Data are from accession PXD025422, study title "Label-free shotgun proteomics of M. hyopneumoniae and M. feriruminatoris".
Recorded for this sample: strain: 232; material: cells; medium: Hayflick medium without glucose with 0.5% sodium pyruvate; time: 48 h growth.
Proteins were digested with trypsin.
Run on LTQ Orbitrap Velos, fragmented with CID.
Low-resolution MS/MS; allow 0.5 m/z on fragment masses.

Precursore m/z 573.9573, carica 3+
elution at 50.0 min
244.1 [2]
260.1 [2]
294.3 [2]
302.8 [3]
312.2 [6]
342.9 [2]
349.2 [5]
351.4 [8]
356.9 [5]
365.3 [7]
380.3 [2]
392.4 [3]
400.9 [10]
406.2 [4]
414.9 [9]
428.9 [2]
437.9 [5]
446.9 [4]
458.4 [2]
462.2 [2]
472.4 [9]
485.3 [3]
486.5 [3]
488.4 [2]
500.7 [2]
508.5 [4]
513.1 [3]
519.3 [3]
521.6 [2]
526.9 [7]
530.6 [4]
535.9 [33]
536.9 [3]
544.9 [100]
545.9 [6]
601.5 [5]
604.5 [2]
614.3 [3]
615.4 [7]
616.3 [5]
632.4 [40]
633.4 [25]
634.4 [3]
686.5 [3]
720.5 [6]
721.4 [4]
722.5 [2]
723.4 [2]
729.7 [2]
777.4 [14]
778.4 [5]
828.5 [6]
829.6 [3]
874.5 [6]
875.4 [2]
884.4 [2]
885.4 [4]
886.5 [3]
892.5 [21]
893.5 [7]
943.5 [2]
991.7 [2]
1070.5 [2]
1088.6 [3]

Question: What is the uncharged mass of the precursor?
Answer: That works out to 1718.850 Da: (m/z − 1.00728) × 3.

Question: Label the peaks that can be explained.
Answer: 349.2 y3+, 414.9 b7++, 446.9 y9++, 472.4 b8++, 519.3 b4+, 544.9 y11++, 601.5 y12++, 632.4 b5+, 633.4 y6+, 634.4 y6+ isotope, 686.5 b13++, 720.5 y7+, 777.4 y8+, 778.4 y8+ isotope, 828.5 b7+, 829.6 b7+ isotope, 874.5 y9-H2O+, 892.5 y9+, 893.5 y9+ isotope, 943.5 b8+, 991.7 y10+, 1088.6 y11+

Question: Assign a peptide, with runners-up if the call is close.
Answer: FKDQIPVDGSGNISDK
Reliability: 99%

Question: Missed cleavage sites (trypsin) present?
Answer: After K2; 1 in total.

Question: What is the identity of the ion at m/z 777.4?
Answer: mz=777.4; ion=y8+; description=the last 8 residues (GSGNISDK), charge 1+

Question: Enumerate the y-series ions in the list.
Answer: y3, y6, y7, y8, y9, y10, y11 and y12.

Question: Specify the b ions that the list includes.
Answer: b4, b5, b7, b8 and b13.